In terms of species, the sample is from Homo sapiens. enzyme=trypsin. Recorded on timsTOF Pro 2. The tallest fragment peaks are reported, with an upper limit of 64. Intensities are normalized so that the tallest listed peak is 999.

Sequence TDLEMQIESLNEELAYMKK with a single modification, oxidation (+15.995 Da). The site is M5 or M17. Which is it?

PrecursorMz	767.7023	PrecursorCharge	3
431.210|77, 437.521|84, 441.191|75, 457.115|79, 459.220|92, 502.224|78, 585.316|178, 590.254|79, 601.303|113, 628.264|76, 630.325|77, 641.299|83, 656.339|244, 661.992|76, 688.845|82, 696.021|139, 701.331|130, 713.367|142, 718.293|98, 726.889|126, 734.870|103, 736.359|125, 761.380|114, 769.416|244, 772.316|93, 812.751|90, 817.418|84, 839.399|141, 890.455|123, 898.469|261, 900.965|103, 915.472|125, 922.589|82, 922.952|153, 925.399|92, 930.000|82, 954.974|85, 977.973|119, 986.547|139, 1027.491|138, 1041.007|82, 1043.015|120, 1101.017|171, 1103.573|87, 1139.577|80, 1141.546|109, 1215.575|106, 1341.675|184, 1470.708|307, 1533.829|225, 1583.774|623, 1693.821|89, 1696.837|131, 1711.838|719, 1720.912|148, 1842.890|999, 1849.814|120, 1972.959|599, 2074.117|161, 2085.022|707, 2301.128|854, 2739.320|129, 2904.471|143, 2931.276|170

Modification at M17 explains y12+ at 1470.708, y13+ at 1583.774 and y14+ at 1711.838; modification at M5 does not. TDLEMQIESLNEELAYM[Oxidation]KK, with M17 as the site.

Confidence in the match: confident
Fragment assignments: 441.191 (b4-H2O+), 585.316 (y4+), 590.254 (b5+), 656.339 (y5+), 769.416 (y6+), 898.469 (y7+), 977.973 (y16-NH3++), 1043.015 (y17++), 1141.546 (y9+), 1341.675 (y11+), 1470.708 (y12+), 1583.774 (y13+), 1693.821 (y14-H2O+), 1711.838 (y14+), 1842.890 (y15+), 2085.022 (y17+)